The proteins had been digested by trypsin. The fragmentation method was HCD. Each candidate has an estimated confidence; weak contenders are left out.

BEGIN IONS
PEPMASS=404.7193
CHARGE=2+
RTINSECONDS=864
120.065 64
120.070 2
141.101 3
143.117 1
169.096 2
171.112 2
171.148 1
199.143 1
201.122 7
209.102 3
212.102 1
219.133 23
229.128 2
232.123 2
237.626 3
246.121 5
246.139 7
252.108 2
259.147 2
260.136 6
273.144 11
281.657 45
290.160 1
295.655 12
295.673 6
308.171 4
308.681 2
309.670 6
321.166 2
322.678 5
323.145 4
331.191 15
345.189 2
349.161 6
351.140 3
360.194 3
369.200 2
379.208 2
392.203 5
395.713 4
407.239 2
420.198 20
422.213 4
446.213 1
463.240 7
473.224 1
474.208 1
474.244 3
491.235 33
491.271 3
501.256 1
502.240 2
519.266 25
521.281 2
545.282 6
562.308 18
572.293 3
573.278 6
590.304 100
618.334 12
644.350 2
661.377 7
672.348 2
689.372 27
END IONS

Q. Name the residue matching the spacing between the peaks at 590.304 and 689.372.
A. Observed 99.068, residue mass 99.068, matched to valine (V).

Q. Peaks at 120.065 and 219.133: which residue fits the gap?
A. With a residue mass of 99.068, valine (V) matches the gap of 99.068.

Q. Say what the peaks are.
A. 120.065 = y1 +T; 219.133 = y2 +V; 369.200 = y7²⁺; 169.096 = b2 +AP; 420.198 = b4 +NH; 491.235 = b5 +A; 246.121 = b5²⁺; 590.304 = b6 +V; 295.655 = b6²⁺; 689.372 = b7 +V; 345.189 = b7²⁺; 201.122 = y2-H2O; 360.194 = y7-H2O²⁺; 473.224 = b5-H2O; 474.208 = b5-NH3; 572.293 = b6-H2O; 573.278 = b6-NH3; 672.348 = b7-NH3; 141.101 = a2; 392.203 = a4; 463.240 = a5; 562.308 = a6; 661.377 = a7; 395.713 = precursor-H2O²⁺; 143.117 = internal-AV-CO; 171.112 = internal-AV; 171.148 = internal-VV-CO; 199.143 = internal-VV; 209.102 = internal-HA; 212.102 = internal-PN; 252.108 = internal-NH; 308.171 = internal-HAV; 323.145 = internal-NHA; 349.161 = internal-PNH; 407.239 = internal-HAVV; 422.213 = internal-NHAV; 519.266 = internal-PNHAV; 618.334 = internal-PNHAVV

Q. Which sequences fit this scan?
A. APNHAVVT
Confidence: near certain

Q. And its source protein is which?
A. Serotransferrin (TF, P02787, Homo sapiens), residues 601 to 608.

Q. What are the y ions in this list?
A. y1, y2 and y7.

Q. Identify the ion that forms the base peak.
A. The ion observed at m/z 590.304 is b6. It represents the first 6 residues (APNHAV), charge 1+.

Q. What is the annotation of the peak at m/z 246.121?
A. Assignment for m/z 246.121: b5²⁺, i.e. the first 5 residues (APNHA), charge 2+.